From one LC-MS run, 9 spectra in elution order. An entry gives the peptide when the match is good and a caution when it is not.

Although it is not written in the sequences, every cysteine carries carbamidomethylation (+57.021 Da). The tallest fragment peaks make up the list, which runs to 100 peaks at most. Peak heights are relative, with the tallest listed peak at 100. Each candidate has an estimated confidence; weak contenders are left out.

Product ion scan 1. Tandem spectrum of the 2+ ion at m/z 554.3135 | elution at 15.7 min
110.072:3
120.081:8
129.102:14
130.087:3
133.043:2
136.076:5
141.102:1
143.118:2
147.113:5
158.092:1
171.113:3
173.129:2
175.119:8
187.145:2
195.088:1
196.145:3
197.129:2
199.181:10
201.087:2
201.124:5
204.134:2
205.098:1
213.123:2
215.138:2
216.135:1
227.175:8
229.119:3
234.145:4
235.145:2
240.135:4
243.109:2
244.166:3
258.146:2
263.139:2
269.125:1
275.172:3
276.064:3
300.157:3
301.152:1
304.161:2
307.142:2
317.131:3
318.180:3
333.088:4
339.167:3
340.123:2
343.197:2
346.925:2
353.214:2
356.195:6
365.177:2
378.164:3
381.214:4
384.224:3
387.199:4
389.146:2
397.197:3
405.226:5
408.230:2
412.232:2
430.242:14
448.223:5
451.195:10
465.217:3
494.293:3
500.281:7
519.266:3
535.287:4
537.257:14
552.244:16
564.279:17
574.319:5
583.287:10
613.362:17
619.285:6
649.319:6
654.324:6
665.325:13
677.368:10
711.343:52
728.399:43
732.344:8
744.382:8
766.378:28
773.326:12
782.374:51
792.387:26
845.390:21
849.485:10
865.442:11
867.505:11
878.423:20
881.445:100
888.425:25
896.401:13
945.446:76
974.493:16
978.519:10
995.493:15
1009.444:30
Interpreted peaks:
147.113,y1 +K
234.145,y2 +S
381.214,y3 +F
494.293,y4 +L
849.485,y7 +INQ
978.519,y8 +E
258.146,b2 +KE
129.102,y1-H2O
130.087,y1-NH3
216.135,y2-H2O
240.135,b2-H2O
353.214,b3-H2O
120.081,imm(F)
Putative IDs:
- KEINQLFSK picked at isotope +1 0.80

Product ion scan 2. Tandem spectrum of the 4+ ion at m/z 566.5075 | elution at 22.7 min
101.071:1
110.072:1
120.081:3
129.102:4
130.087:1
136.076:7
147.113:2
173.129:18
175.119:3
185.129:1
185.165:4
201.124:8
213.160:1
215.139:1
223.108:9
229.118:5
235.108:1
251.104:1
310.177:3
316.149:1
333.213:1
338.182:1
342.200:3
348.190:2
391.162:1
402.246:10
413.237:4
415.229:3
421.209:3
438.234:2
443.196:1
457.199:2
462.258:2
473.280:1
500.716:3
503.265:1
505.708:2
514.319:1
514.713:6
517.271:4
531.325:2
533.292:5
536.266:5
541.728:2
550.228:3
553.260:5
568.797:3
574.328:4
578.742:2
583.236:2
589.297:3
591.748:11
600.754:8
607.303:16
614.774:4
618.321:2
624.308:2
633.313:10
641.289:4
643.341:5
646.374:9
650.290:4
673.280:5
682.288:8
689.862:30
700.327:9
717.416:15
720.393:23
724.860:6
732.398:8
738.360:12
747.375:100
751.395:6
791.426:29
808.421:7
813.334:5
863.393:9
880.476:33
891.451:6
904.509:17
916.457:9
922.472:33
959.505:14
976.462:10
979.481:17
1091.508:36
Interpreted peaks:
147.113,y1 +K
310.177,y2 +Y
438.234,y3 +Q
553.260,y4 +D
700.327,y5 +F
863.393,y6 +Y
201.124,b2 +TV
316.149,b3 +N(deam)
682.288,b6 +NDH
614.774,b10++
650.290,b11++ +A
129.102,y1-H2O
130.087,y1-NH3
421.209,y3-NH3
724.860,y11-H2O++
641.289,b11-H2O++
173.129,a2
101.071,imm(Q)
110.072,imm(H)
120.081,imm(F)
136.076,imm(Y)
Putative IDs:
- TVN(deam)NDHDRFQATYFDQYK 0.70
- TVNN(deam)DHDRFQATYFDQYK 0.15
The doubt is over which residue is modified.

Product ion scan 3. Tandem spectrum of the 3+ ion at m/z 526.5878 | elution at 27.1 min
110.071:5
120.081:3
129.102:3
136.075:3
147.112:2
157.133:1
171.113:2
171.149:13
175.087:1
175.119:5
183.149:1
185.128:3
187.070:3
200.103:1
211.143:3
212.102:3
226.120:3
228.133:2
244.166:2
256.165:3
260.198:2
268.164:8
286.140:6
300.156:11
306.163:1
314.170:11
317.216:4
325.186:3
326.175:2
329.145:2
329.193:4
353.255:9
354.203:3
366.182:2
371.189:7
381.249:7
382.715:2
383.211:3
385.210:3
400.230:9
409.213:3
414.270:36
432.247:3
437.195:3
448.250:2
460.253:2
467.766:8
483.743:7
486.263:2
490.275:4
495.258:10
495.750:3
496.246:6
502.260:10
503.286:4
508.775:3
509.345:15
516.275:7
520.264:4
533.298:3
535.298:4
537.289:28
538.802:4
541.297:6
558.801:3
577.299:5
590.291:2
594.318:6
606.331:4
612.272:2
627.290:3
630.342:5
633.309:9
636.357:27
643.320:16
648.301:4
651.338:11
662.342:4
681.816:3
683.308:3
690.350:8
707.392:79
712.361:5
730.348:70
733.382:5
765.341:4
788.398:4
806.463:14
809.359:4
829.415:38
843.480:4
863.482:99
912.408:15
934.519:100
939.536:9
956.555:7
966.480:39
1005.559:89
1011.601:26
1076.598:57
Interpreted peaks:
175.119,y1 +R
409.213,y3 +YA
496.246,y4 +S
643.320,y5 +F
730.348,y6 +S
829.415,y7 +V
966.480,y8 +H
483.743,y8++
633.309,y10++ +PW(ox)
612.272,b5
681.816,y11-NH3++
171.113,a2
110.071,imm(H)
120.081,imm(F)
136.075,imm(Y)
Putative IDs:
- TPNPW(ox)HVSFSYAR 0.65

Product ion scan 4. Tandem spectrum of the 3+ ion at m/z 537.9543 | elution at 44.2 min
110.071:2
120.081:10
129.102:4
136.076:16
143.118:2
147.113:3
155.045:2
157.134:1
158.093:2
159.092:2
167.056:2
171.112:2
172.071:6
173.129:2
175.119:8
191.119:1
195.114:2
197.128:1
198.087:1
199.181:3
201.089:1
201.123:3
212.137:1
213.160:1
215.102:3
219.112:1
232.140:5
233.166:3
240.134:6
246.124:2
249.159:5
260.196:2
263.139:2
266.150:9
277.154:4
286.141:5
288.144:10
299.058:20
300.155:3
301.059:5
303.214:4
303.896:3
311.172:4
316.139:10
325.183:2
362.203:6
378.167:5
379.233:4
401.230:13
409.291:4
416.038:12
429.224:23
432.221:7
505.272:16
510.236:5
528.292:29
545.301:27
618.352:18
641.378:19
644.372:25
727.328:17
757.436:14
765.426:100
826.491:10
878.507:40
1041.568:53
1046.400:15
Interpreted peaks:
147.113,y1 +K
303.214,y2 +R
505.272,y4 +SD
618.352,y5 +I
765.426,y6 +F
878.507,y7 +L
1041.568,y8 +Y
172.071,b2 +GN
129.102,y1-H2O
155.045,b2-NH3
173.129,internal IS-CO
201.123,internal IS
215.102,internal DV
249.159,internal YL-CO
263.139,internal VY
277.154,internal YL
286.141,internal ADV
300.155,internal LAD
378.167,internal DVY
120.081,imm(F)
136.076,imm(Y)
Putative IDs:
- GNLADVYLFISDRK picked at isotope +1 0.95

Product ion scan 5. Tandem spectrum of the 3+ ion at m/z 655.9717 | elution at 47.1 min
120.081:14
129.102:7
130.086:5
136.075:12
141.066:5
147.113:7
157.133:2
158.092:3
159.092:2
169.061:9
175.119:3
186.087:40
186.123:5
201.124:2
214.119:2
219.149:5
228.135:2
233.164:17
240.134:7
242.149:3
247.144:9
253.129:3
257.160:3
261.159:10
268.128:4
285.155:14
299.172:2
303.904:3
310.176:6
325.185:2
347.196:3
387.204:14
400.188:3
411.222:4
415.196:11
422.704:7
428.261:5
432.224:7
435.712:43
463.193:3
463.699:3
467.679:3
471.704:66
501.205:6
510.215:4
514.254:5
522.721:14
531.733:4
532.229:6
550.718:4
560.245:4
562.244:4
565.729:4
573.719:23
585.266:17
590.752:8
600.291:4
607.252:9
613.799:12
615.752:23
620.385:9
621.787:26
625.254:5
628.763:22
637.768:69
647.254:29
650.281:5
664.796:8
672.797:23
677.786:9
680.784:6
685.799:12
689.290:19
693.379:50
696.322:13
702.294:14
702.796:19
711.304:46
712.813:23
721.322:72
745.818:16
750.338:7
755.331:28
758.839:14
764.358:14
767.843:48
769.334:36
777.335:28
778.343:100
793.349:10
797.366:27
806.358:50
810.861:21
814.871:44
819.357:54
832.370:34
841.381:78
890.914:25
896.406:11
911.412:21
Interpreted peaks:
147.113,y1 +K
310.176,y2 +Y
411.222,y3 +T
696.322,y6 +GNN
911.412,y8 +NT
637.768,y11++ +PD(ca)L
711.304,y12++ +F
767.843,y13++ +I
841.381,y14++ +F
890.914,y15++ +V
186.087,b2 +AN
285.155,b3 +V
432.224,b4 +F
129.102,y1-H2O
130.086,y1-NH3
628.763,y11-H2O++
702.294,y12-H2O++
702.796,y12-NH3++
758.839,y13-H2O++
832.370,y14-H2O++
169.061,b2-NH3
268.128,b3-NH3
415.196,b4-NH3
158.092,a2
257.160,a3
120.081,imm(F)
136.075,imm(Y)
Putative IDs:
- ANVFIFPDLNTGNNTYK with a calcium ion in place of two protons (+37.947 Da) (unlocalised) 0.90

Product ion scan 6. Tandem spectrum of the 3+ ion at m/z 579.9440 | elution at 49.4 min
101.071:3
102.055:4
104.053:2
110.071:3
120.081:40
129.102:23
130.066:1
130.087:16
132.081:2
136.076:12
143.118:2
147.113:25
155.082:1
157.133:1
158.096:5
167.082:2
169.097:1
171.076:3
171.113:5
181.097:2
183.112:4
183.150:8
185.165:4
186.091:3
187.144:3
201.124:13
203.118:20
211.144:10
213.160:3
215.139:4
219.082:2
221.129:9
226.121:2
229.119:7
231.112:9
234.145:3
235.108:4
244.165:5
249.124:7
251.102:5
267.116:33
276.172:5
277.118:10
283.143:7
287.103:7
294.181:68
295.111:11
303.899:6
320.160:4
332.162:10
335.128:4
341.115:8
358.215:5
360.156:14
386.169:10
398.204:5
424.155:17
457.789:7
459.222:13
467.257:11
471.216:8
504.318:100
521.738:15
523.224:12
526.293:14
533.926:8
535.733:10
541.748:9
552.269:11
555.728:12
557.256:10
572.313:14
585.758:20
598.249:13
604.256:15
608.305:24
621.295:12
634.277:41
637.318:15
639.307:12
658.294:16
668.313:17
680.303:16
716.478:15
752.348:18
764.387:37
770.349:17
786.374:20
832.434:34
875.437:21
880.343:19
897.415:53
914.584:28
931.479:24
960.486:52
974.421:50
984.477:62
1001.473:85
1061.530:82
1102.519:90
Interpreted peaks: no ion series assigned
Putative IDs: no confident match

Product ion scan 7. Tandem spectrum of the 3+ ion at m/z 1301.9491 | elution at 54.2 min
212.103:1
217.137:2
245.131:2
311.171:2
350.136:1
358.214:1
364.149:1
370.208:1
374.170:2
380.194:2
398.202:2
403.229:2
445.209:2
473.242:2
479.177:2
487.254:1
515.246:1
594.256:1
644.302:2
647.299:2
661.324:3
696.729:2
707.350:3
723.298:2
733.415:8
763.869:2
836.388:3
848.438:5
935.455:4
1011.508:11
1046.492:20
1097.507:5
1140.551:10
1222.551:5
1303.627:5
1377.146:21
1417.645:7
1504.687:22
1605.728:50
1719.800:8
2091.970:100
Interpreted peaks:
403.229,y3 +IDR
733.415,y6 +TTK
848.438,y7 +D
1011.508,y8 +Y
1140.551,y9 +E
1303.627,y10 +Y
1417.645,y11 +N
1504.687,y12 +S
1605.728,y13 +T
2091.970,y17
1046.492,y17++
1377.146,y23++
245.131,b2 +ML
358.214,b3 +L
473.242,b4 +D
707.350,b6 +SF
836.388,b7 +E
935.455,b8 +V
217.137,a2
212.103,internal PN
311.171,internal PNV
350.136,internal DSF
364.149,internal SFE
374.170,internal PEF
398.202,internal SPNV
479.177,internal DSFE
487.254,internal PEFI
Putative IDs:
- MLLDSFEVQSPNVSYTPEFITSNYEYDTTKIDR picked at isotope +1 0.98

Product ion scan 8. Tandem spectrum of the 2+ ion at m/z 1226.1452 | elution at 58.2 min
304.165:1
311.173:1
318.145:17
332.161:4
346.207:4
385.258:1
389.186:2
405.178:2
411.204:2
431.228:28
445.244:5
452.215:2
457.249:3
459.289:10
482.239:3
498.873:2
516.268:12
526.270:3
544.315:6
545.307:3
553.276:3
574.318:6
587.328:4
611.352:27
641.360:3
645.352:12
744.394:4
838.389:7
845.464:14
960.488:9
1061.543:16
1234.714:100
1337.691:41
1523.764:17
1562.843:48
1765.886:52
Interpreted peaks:
346.207,y4
459.289,y5 +L
574.318,y6 +D
645.352,y7 +A
845.464,y9 +TV
960.488,y10 +D
1061.543,y11 +T
1337.691,y13 +IY
1765.886,y19
318.145,b2 +VW(diox)
431.228,b3 +L
544.315,b4 +L
304.165,internal W(diox)L-CO
332.161,internal W(diox)L
445.244,internal W(diox)LL
Putative IDs:
- VW(diox)LLAAGGGASVIYTDTVADLGAAK 0.90

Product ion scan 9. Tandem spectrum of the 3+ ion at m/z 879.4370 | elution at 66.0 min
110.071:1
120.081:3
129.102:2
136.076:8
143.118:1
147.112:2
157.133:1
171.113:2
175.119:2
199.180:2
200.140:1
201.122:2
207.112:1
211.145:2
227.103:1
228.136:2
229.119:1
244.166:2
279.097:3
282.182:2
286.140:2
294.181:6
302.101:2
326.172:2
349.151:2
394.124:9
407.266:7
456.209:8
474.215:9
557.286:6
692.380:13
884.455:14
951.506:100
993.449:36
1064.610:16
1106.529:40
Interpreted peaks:
147.112,y1 +K
294.181,y2 +F
407.266,y3 +I
951.506,y9
1064.610,y10 +I
349.151,b3 +YGQ
993.449,b9
1106.529,b10 +L
129.102,y1-H2O
201.122,internal VT
229.119,internal EV
279.097,internal YD
286.140,internal VDA
394.124,internal YDD
120.081,imm(F)
136.076,imm(Y)
Putative IDs:
- YGQEVTSDLLYDDAIASTVDAIFK picked at isotope +2 0.90

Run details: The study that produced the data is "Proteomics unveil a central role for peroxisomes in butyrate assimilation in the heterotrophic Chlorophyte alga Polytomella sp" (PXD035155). The sample was obtained from Polytomella sp. SAG 198.80. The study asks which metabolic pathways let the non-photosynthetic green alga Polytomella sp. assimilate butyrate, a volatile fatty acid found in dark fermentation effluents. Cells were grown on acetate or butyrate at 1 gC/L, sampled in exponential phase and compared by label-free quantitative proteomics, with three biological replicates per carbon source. Sample details: strain: SAG 198.80; material: cells; medium: HBP medium with butyrate (1 gC/L); time: exponential growth phase. Proteins were subjected to digestion with trypsin. Note that the instrument was Q Exactive HF.